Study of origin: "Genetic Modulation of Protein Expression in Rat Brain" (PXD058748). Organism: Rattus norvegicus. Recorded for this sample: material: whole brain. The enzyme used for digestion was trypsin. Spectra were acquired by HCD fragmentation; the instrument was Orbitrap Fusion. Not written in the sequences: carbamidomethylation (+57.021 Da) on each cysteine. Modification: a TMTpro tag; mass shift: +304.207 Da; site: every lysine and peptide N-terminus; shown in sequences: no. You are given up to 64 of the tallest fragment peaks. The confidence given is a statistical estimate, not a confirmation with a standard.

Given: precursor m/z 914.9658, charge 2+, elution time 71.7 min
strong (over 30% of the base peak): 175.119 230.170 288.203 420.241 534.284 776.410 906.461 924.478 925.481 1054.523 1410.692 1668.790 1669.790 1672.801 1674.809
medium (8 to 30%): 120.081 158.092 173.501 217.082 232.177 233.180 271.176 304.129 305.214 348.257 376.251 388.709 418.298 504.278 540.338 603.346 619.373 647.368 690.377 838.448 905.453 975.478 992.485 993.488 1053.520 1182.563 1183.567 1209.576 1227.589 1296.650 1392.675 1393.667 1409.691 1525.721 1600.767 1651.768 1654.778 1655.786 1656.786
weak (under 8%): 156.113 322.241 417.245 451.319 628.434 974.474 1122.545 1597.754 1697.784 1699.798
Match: DNLEESFSVSELR
Confidence in the match: near certain, 99%
Close rivals: none
Modified residues: only the fixed ones; Formula: C72[13C]7H126N18[15N]2O29; Theoretical neutral mass: 1827.9175 Da; Error: -0.3 ppm; Bonds covered: 12 of 12; Protein match: Endoribonuclease LACTB2 (Lactb2, Q561R9); Protein positions: 230-242; Organism: Rattus norvegicus; Residues whose order the peaks leave open: none
Fragment assignments: 288.20 is y2+ | 175.12 is y1+ | 420.24 is b1+ | 906.46 is p-NH3++ | 534.28 is b2+ | 776.41 is b4+ | 924.48 is y8+ | 905.45 is b5+ | 647.37 is b3+ | 1053.52 is y9+ | 271.18 is y2-NH3+ | 1409.69 is y12+ | 993.49 is b6+ isotope | 504.28 is y4+ | 158.09 is y1-NH3+ | 120.08 is imm. F | 305.21 is tag ion | 992.49 is b6+ | 619.37 is a3+ | 1182.56 is y10+ | 690.38 is y6+ | 1392.68 is y12-NH3+ | 217.08 is internal-ES | 603.35 is y5+ | 975.48 is b6-H2O+ isotope | 974.47 is b6-H2O+ | 417.25 is y3+